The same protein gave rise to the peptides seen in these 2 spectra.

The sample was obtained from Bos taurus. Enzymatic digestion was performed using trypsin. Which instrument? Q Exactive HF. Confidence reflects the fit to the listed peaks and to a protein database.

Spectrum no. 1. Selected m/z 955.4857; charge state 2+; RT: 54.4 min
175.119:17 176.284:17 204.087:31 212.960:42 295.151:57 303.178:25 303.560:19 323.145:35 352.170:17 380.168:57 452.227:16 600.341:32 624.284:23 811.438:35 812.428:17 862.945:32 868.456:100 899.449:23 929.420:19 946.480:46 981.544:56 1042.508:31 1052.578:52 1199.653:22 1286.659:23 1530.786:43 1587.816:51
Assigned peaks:
175.119 y1 +R
303.178 y2 +Q
600.341 y5 +PTV
811.438 y7 +PN
868.456 y8 +G
981.544 y9 +L
1052.578 y10 +A
1199.653 y11 +F
1530.786 y14 +PFS
1587.816 y15 +G
862.945 y16 2+ +H
323.145 b4
380.168 b5 +G
624.284 b7 +PF
929.420 b10 +SFA
1042.508 b11 +L
295.151 a4
352.170 a5
946.480 prec-H2O 2+
Candidate sequences:
1. AGGHGPFSFALGPNPTVQR, probability 99%

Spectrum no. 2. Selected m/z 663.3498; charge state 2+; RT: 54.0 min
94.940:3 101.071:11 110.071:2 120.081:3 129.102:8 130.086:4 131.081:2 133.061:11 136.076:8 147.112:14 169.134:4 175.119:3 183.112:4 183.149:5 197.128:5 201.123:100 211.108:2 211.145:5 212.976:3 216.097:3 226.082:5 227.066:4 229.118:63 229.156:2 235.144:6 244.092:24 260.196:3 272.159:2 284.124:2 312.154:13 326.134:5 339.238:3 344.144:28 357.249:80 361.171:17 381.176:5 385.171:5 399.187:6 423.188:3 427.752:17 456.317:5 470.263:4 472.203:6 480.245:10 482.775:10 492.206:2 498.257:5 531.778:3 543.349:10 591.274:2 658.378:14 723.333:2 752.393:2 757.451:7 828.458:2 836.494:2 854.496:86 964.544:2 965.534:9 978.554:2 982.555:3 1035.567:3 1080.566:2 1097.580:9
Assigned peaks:
147.112 y1 +K
260.196 y2 +L
357.249 y3 +P
456.317 y4 +V
543.349 y5 +S
658.378 y6 +D
757.451 y7 +V
854.496 y8 +P
427.752 y8 2+
982.555 y9 +Q
1097.580 y10 +D
229.118 b2 +DL
344.144 b3 +D
472.203 b4 +Q
129.102 y1-H2O
130.086 y1-NH3
339.238 y3-H2O
836.494 y8-H2O
964.544 y9-H2O
965.534 y9-NH3
482.775 y9-H2O 2+
211.108 b2-H2O
326.134 b3-H2O
201.123 a2
169.134 internal-PV-CO
183.149 internal-PL-CO
197.128 internal-PV
211.145 internal-PL
216.097 internal-DQ-CO
244.092 internal-DQ
312.154 internal-PVD
399.187 internal-PVDS
498.257 internal-PVDSV
101.071 Imm-Q
Candidate sequences:
1. DLDQPVDSVPLK, probability 99%

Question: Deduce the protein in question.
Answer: Cadherin-16 (CDH16, Q5E9G7).

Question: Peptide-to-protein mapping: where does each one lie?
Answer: AGGHGPFSFALGPNPTVQR (696-714), DLDQPVDSVPLK (815-826).

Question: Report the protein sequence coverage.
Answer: Coverage = 31/829 residues = 4%.